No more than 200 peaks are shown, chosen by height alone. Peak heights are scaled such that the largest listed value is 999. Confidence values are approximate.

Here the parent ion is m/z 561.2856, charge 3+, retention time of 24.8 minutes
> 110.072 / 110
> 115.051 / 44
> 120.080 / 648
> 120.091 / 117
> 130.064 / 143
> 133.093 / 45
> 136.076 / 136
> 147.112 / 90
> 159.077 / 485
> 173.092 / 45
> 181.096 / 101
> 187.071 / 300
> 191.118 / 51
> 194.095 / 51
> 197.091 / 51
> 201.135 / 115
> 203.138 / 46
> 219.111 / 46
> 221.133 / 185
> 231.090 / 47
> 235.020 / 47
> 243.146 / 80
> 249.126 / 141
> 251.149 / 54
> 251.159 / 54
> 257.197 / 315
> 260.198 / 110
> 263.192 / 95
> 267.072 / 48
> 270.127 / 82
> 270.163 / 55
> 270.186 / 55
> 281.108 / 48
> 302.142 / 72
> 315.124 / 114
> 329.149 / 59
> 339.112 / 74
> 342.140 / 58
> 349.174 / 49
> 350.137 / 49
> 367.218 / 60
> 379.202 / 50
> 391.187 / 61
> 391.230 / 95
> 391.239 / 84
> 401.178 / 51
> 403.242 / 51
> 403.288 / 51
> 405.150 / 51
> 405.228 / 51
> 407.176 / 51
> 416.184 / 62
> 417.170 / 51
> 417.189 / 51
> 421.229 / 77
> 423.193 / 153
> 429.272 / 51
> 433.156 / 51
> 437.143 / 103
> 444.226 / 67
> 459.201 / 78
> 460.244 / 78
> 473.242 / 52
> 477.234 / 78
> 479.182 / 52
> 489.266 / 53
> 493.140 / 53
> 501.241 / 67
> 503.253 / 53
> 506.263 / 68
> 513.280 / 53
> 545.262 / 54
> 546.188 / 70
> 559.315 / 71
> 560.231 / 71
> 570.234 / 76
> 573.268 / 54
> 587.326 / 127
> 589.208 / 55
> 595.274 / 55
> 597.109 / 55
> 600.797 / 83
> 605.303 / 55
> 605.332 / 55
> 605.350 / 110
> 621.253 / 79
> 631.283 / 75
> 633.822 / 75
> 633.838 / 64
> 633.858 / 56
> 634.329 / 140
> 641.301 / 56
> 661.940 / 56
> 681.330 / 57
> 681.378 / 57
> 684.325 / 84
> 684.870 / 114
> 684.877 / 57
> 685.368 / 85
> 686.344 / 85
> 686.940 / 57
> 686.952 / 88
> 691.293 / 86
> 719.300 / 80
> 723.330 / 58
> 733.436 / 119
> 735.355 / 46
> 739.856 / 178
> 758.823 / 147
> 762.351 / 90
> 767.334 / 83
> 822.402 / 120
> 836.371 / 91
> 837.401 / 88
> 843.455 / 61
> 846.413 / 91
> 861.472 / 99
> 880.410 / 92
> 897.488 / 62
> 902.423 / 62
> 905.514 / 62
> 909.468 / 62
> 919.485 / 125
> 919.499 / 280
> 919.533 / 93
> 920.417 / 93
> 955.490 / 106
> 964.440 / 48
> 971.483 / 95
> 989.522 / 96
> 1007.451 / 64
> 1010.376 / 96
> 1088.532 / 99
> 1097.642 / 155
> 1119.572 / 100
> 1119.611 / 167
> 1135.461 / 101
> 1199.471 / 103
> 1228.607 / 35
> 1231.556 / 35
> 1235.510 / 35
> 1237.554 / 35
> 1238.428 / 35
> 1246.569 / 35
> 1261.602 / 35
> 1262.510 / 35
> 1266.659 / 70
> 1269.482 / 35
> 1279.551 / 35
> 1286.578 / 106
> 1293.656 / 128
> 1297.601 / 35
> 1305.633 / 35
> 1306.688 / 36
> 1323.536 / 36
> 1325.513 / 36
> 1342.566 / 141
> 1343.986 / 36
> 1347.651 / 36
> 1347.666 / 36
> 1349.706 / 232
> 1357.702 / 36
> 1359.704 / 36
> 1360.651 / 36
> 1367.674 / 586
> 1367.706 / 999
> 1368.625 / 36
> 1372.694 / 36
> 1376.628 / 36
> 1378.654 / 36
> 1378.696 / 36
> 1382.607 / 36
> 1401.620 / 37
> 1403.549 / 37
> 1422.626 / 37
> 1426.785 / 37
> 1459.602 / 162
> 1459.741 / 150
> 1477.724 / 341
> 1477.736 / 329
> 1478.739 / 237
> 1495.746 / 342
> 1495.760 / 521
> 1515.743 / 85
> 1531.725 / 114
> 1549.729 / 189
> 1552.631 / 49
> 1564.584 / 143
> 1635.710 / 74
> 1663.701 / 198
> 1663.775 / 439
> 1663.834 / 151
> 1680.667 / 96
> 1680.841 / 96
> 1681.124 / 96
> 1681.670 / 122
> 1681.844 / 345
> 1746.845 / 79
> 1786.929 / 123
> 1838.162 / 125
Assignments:
- 120.080: imm(F)
- 147.112: y1
- 159.077: a2
- 187.071: b2
- 260.198: y2
- 315.124: b3
- 367.218: y6^2+
- 391.239: y3
- 416.184: b4
- 444.226: internal EWK
- 506.263: y4
- 587.326: y5-H2O
- 605.332: y5
- 633.822: y10^2+
- 733.436: y6
- 739.856: y12-NH3^2+
- 919.499: y7
- 1119.572: y9
- 1266.659: y10
- 1349.706: y11-H2O
- 1367.706: y11
- 1422.626: b12
- 1477.736: y12-H2O
- 1478.739: y12-H2O M+1
- 1495.760: y12
Call: DAQTFAEWKVDMLK
How sure: 0.99
Other contenders: none
PTMs: none | Elemental formula: C76H116N18O23S | Backbone bonds with an ion: 11 of 13 | Source protein: Alpha-N-acetylgalactosaminidase (NAGA, P17050) | Protein's organism: Homo sapiens

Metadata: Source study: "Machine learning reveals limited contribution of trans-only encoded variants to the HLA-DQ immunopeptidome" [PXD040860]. The sample derives from Homo sapiens. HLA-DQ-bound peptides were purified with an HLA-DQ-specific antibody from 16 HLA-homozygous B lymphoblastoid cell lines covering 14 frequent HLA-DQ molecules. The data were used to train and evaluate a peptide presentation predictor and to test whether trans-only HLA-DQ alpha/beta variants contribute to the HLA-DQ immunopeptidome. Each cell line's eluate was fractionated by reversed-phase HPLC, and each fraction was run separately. Recorded for this sample: run type: fraction series; strain: IHW09061; material: HLA-homozygous B lymphoblastoid cells; medium: RPMI with 15% fetal bovine serum and sodium pyruvate; extract: HLA-DQ-bound peptides (SPVL3 antibody affinity eluate); fraction: RP-HPLC fraction 23. Take into account that no protease digestion was applied to these peptides. Instrument for these spectra: TripleTOF 5600.